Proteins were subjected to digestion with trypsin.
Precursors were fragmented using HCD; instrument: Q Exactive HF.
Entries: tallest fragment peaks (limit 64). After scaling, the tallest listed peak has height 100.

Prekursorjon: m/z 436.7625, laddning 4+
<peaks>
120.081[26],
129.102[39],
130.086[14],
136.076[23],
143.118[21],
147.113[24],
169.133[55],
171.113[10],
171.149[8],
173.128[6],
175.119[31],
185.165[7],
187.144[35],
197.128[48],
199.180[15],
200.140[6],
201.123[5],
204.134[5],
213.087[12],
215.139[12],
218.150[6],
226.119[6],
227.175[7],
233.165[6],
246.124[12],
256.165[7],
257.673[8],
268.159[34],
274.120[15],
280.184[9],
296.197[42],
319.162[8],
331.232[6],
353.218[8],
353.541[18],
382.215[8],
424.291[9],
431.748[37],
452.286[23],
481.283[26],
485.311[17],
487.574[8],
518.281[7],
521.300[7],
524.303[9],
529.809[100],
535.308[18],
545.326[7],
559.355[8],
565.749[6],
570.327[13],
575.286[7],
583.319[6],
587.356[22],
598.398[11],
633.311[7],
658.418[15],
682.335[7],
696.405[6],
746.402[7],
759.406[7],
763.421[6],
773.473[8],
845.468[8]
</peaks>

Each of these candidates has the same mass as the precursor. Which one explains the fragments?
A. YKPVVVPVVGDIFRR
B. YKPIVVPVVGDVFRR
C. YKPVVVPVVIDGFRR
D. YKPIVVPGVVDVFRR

C - YKPVVVPVVIDGFRR. Matched b and y fragment ions: 8 for A, 1 for B, 10 for C and 1 for D.

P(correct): 99%
Peak annotations: 120.081: imm(F), 136.076: imm(Y), 175.119: y1, 268.159: y4²⁺, 296.197: internal PVV, 353.541: y9³⁺, 382.215: y6²⁺, 424.291: internal KPVV, 431.748: y7²⁺, 481.283: y8²⁺, 518.281: y4-NH3, 521.300: y9-NH3²⁺, 529.809: y9²⁺, 535.308: y4, 570.327: b5-NH3, 587.356: b5, 633.311: y5-NH3, 746.402: y6-NH3, 763.421: y6, 845.468: y7-NH3